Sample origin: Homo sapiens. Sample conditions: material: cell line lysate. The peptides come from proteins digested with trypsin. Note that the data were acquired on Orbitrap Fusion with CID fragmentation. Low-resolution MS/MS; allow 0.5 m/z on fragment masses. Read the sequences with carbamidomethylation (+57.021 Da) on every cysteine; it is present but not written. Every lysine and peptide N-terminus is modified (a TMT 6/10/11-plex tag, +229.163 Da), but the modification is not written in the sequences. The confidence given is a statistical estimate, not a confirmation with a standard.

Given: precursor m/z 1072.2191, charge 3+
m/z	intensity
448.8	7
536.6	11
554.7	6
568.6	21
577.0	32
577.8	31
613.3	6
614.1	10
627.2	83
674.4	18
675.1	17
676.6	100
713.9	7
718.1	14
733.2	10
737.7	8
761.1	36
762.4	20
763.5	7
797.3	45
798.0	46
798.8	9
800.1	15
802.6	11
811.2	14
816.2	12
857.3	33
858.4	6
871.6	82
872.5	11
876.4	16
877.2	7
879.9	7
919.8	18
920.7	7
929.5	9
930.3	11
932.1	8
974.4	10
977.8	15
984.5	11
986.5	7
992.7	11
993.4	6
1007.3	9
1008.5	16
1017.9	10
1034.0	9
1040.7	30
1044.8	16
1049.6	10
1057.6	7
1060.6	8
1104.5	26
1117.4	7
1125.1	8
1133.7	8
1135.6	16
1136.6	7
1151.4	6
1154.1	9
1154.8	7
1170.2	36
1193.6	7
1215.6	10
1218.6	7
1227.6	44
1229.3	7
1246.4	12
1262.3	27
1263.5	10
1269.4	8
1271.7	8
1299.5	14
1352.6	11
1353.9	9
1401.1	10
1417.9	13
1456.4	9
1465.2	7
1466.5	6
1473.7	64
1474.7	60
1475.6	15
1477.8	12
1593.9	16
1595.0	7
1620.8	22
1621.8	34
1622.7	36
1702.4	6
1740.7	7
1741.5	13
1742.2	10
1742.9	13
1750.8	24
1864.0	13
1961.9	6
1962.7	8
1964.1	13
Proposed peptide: EVMQ(deam)VLSHVVLEFPLQQMDSPLDSSR (strong)
Modified residues: deamidation on Q4
Elemental formula: C138[13C]4H229N34[15N]O45S2
Monoisotopic mass: 3213.6253 Da
Precursor error: +3.2 ppm
Bond coverage: 12 of 25
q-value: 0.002
Organism: Homo sapiens
Neutral mass: 3213.635 Da
Order not shown by the fragments: E1-V5, S7-V9, L11-E12, P14-L15, P21-R26
Assigned peaks: {"b9^2": 627.2, "y6": 674.4, "y13^2": 737.7, "y20^3": 762.4, "b12^2": 798.0, "y21^3": 800.1, "y14^2": 811.2, "b13^2": 871.6, "y8": 876.4, "y8 isotope": 877.2, "y24^3 or b14^2": 919.8, "y16^2": 932.1, "y9": 1007.3, "b16^2": 1040.7, "b17^2": 1104.5, "y10": 1135.6, "b18^2": 1170.2, "b19-H2O^2": 1218.6, "b19^2": 1227.6, "b20-H2O^2": 1262.3, "y11": 1263.5, "b10": 1352.6, "y13": 1473.7, "y13 isotope": 1474.7, "y14": 1620.8, "y17": 1961.9, "y17 isotope": 1962.7}